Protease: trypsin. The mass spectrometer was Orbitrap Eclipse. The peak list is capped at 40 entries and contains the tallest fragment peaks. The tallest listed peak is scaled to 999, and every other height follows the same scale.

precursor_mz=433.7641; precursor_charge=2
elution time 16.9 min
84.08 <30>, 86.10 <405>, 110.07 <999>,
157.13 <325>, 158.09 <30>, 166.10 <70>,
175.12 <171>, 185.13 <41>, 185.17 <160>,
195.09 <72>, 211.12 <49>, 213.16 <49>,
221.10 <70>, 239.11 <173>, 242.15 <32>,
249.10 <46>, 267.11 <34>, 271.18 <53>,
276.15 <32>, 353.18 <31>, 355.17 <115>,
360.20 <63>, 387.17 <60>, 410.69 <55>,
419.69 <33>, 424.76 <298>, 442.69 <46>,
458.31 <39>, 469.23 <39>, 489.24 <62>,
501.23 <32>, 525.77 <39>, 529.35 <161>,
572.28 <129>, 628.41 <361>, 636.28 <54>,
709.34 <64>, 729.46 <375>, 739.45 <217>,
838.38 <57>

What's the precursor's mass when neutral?
865.514 Da, which is the difference m/z − 1.00728 multiplied by 2.

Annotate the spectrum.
[(175.12, "y1"), (458.31, "y4"), (529.35, "y5"), (628.41, "y6"), (729.46, "y7"), (239.11, "b2"), (158.09, "y1-NH3"), (271.18, "y2-NH3"), (221.10, "b2-H2O"), (211.12, "a2"), (424.76, "prec-H2O++"), (185.17, "int. VL-CO"), (213.16, "int. VL"), (242.15, "int. VAA"), (86.10, "imm. L/I"), (110.07, "imm. H")]

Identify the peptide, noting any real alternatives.
1. HTVAAVLR: 99%

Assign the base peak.
m/z 110.07 = imm. H; the immonium ion of histidine.

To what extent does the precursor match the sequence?
The m/z calculates to 433.7640, so the error is +0.3 ppm.